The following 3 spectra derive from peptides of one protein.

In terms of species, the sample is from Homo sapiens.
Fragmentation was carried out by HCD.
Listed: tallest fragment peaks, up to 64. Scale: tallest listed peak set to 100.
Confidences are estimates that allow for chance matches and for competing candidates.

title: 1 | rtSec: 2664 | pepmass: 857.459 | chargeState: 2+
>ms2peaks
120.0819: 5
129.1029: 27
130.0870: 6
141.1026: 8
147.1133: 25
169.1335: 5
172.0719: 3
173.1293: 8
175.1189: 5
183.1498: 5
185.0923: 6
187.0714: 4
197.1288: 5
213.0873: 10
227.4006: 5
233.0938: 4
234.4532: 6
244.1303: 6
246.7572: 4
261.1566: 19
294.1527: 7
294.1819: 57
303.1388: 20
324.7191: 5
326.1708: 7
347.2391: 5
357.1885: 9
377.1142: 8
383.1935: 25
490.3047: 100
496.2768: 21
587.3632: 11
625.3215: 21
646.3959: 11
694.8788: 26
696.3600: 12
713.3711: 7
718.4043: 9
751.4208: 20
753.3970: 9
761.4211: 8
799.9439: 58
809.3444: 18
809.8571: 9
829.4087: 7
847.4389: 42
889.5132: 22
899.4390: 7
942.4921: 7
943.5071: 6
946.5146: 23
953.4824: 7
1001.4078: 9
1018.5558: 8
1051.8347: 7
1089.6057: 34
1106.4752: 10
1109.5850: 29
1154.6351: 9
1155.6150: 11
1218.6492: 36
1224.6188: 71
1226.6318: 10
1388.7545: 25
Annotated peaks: y1 = 147.1133 | y2 = 294.1819 | y4 = 490.3047 | y6 = 646.3959 | y7 = 761.4211 | y8 = 889.5132 | y9 = 1018.5558 | y10 = 1089.6057 | y11 = 1218.6492 | y13 = 1388.7545 | y13++ = 694.8788 | y14++ = 751.4208 | y15++ = 799.9439 | b2 = 213.0873 | b3 = 326.1708 | b4 = 383.1935 | b5 = 496.2768 | b6 = 625.3215 | b7 = 696.3600 | b12 = 1224.6188 | y1-H2O = 129.1029 | y1-NH3 = 130.0870 | a2 = 185.0923 | int VP-CO = 169.1335 | int VP = 197.1288 | int KD = 244.1303 | imm(F) = 120.0819
Sequence: DPLGLEAEKDGVPVFK
Match probability: 0.99
Other contenders: none close

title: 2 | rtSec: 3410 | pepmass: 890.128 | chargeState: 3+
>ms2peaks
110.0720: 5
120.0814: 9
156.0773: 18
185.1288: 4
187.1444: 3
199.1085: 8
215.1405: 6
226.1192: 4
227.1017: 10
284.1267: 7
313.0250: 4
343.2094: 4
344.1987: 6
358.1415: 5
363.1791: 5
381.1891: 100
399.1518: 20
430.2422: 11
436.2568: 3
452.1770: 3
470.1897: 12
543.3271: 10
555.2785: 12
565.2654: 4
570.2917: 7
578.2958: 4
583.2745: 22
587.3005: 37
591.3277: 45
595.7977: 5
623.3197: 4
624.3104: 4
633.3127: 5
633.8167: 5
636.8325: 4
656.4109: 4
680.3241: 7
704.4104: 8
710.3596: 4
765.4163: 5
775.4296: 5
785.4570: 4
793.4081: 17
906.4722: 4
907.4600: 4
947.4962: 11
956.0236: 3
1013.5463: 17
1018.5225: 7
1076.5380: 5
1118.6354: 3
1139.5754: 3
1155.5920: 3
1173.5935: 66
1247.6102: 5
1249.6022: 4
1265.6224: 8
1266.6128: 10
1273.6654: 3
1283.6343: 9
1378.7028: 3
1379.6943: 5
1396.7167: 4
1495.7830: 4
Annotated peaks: y1 = 156.0773 | y4 = 381.1891 | y6 = 591.3277 | y7 = 704.4104 | y10 = 947.4962 | y11 = 1076.5380 | y12 = 1173.5935 | y12++ = 587.3005 | y13++ = 636.8325 | b2 = 215.1405 | b5 = 623.3197 | b6 = 710.3596 | b10 = 1139.5754 | b12 = 1283.6343 | b13 = 1396.7167 | b14 = 1495.7830 | y4-H2O = 363.1791 | y12-H2O = 1155.5920 | y12-H2O++ = 578.2958 | b3-H2O = 344.1987 | b8-H2O = 906.4722 | b8-NH3 = 907.4600 | b12-H2O = 1265.6224 | b12-NH3 = 1266.6128 | b13-H2O = 1378.7028 | b13-NH3 = 1379.6943 | a2 = 187.1444 | int AL = 185.1288 | int PE-CO = 199.1085 | int PGA = 226.1192 | int PE = 227.1017 | int PEG = 284.1267 | int PEGD = 399.1518 | int PIPGA = 436.2568 | int PEGDA = 470.1897 | int PEGDAL = 583.2745 | imm(H) = 110.0720 | imm(F) = 120.0814
Sequence: LTFFNSTLNTSGLVPEGDALPIPGAH
Match probability: 0.99
Other contenders: none close

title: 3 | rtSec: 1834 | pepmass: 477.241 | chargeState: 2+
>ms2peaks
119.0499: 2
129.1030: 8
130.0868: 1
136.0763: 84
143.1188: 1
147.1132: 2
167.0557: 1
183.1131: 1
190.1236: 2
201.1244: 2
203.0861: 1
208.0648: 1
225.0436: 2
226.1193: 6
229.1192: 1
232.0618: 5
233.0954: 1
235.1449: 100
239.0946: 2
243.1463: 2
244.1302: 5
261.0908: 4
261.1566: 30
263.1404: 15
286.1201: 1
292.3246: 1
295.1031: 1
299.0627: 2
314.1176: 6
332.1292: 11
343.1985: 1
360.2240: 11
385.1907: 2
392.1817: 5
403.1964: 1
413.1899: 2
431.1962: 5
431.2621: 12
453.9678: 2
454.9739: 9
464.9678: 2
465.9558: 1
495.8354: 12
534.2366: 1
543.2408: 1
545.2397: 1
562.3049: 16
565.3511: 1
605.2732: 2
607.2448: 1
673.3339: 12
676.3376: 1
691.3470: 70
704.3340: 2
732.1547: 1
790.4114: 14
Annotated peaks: y1 = 147.1132 | y2 = 261.1566 | y3 = 360.2240 | y4 = 431.2621 | y5 = 562.3049 | y6 = 691.3470 | y7 = 790.4114 | b2 = 263.1404 | b3 = 392.1817 | y1-H2O = 129.1030 | y1-NH3 = 130.0868 | y2-H2O = 243.1463 | y2-NH3 = 244.1302 | y3-NH3 = 343.1985 | y6-H2O = 673.3339 | a2 = 235.1449 | int VE-CO = 201.1244 | int MA = 203.0861 | int VE = 229.1192 | int EM-CO = 233.0954 | int EM = 261.0908 | int EMA-H2O = 314.1176 | int EMA = 332.1292 | int VEMA = 431.1962 | imm(Y) = 136.0763
Sequence: YVEMAVNK
Match probability: 0.99
Other contenders: none close

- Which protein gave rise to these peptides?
  Cytosolic 10-formyltetrahydrofolate dehydrogenase (ALDH1L1, O75891).

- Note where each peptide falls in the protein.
  DPLGLEAEKDGVPVFK (40-55), LTFFNSTLNTSGLVPEGDALPIPGAH (242-267), YVEMAVNK (408-415).

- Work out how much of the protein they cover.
  The peptides cover 50 of the 902 residues, i.e. 6%.